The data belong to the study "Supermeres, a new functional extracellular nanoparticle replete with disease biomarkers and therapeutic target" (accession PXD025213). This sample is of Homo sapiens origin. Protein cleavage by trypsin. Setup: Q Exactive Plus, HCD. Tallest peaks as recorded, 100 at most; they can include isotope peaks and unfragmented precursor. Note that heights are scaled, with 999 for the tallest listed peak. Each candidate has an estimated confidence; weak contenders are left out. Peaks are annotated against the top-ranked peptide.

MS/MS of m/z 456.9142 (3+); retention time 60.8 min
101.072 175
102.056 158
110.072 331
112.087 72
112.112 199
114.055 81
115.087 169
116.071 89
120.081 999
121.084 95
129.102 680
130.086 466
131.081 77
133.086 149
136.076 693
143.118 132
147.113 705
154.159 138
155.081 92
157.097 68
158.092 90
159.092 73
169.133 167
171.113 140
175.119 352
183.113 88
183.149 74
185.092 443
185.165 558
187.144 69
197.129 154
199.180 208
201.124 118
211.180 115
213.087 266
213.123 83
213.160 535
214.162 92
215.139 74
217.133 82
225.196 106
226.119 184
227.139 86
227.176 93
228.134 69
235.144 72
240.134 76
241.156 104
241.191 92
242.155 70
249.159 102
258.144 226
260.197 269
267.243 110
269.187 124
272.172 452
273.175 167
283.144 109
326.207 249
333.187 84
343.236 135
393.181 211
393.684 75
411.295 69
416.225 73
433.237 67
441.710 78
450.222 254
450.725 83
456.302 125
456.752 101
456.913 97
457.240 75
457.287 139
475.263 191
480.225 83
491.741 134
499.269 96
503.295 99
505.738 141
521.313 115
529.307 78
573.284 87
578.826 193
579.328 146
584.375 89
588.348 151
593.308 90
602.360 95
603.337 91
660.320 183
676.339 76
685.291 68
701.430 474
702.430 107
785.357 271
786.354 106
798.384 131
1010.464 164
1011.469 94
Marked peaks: 147.113 [y_1]; 260.197 [y_2]; 584.375 [y_5]; 521.313 [y_9(2+)]; 578.826 [y_10(2+)]; 213.087 [b_2]; 785.357 [b_7]; 393.181 [b_7(2+)]; 441.710 [b_8(2+)]; 1010.464 [b_9]; 505.738 [b_9(2+)]; 129.102 [y_1-H2O]; 130.086 [y_1-NH3]; 185.092 [a_2]; 456.913 [parent(3+)]; 101.072 [imm(Q)]; 112.087 [imm(R-NH3)]; 120.081 [imm(F)]; 121.084 [imm(F) isotope]; 393.684 [b_7(2+) isotope]; 579.328 [y_10(2+) isotope]; 786.354 [b_7 isotope]; 1011.469 [b_9 isotope]
Peptide: (+26)-ADDGRPFPQVIK (moderate)